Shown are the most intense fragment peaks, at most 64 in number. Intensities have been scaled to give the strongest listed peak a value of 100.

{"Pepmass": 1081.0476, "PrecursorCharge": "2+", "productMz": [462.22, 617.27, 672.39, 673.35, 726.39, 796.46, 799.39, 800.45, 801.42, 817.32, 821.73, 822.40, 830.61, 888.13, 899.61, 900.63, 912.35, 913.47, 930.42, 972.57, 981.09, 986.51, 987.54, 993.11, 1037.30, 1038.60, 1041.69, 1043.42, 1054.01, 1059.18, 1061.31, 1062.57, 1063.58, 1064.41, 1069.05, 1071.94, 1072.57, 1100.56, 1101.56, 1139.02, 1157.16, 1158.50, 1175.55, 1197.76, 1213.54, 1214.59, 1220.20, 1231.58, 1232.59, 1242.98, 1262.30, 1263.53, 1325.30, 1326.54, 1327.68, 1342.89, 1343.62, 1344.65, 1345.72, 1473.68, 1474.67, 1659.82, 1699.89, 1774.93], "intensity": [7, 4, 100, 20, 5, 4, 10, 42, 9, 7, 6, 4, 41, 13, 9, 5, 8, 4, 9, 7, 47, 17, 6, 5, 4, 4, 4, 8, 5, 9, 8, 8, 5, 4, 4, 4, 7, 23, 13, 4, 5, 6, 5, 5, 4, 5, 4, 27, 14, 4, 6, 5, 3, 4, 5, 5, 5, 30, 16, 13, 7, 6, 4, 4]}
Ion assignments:
462.22,y3 +WTR
672.39,y5 +PI
800.45,y6 +K
899.61,y7 +V
986.51,y8 +S
1100.56,y9 +N
1231.58,y10 +M
1344.65,y11 +L
1473.68,y12 +E
1659.82,y13 +W
830.61,y13++
1774.93,y14 +D
888.13,y14++
981.09,y15++ +W
817.32,b6
930.42,b7 +L
1061.31,b8 +M
1175.55,b9 +N
1699.89,b14
1213.54,y10-H2O
1214.59,y10-NH3
1327.68,y11-NH3
799.39,b6-H2O
912.35,b7-H2O
1043.42,b8-H2O
1158.50,b9-NH3
1343.62,b11-H2O
1071.94,prec-H2O++
673.35,y5 isotope
801.42,y6 isotope
900.63,y7 isotope
913.47,b7-H2O isotope
987.54,y8 isotope
1101.56,y9 isotope
1232.59,y10 isotope
1345.72,y11 isotope
1474.67,y12 isotope
Candidate: TVWDWELMNSVKPIWTR [confident, 99%]
Modifications: none
Elemental formula: C101H149N25O26S
Calculated mass: 2160.0826 Da
Error: -0.9 ppm
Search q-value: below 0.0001
Order not fixed by the main ion series: T1-V2, P13-I14, W15-R17

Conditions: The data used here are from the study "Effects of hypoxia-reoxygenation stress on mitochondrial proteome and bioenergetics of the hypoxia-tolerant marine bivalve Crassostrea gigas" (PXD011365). The sample material stems from Magallana gigas. Sample details: material: gill mitochondria; extract: phosphoprotein-enriched mitochondrial proteins. Peptides were generated by digestion with trypsin. Low-resolution MS/MS; allow 0.5 m/z on fragment masses.